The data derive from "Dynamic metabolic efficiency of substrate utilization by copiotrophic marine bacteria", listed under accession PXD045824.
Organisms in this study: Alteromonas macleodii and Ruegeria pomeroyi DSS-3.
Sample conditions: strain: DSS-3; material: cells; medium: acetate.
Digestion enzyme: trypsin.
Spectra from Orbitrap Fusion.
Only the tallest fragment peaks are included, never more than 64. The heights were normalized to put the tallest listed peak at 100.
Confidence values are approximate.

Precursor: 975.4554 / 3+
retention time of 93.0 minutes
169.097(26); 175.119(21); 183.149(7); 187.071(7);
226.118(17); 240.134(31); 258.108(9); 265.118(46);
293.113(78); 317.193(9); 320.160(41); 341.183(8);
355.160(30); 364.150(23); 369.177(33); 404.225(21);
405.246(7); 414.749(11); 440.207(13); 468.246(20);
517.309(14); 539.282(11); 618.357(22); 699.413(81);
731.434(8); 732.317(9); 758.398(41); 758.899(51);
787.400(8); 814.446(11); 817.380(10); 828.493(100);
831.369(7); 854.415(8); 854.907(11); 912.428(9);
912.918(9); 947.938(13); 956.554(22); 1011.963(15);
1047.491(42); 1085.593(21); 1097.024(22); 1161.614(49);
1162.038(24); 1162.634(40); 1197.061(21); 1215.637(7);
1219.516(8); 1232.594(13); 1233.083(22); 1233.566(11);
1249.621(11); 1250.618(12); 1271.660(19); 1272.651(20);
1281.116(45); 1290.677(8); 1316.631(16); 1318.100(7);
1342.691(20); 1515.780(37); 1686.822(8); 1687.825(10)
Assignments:
175.119: y1 +R
317.193: y3 +AA
404.225: y4 +S
517.309: y5 +L
618.357: y6 +T
731.434: y7 +L
828.493: y8 +P
414.749: y8^2
956.554: y9 +Q
1085.593: y10 +E
1271.660: y12 +GE
1342.691: y13 +A
1686.822: y17
912.428: y18^2 +D[+21.9819]
947.938: y19^2 +A
1011.963: y20^2 +Q
1047.491: y21^2 +A
1097.024: y22^2 +V
1197.061: y24^2 +AE
1232.594: y25^2 +A
1281.116: y26^2 +P
1316.631: y27^2 +A
293.113: b2 +YE
364.150: b3 +A
732.317: b7
265.118: a2
169.097: internal-AP
187.071: internal-DA
226.118: internal-QP
240.134: internal-APA
258.108: internal-EQ
355.160: internal-EQP
369.177: internal-EAPA
468.246: internal-EQPL
539.282: internal-PAAEVA
1687.825: y17 isotope
ID: YEAPAAEVAQADATGDAGEEQPLTLSAAR + a sodium ion in place of a proton (+21.982 Da) (site open)
Match confidence: probable, 90%
Organism: Ruegeria pomeroyi; Measured neutral mass: 2923.344 Da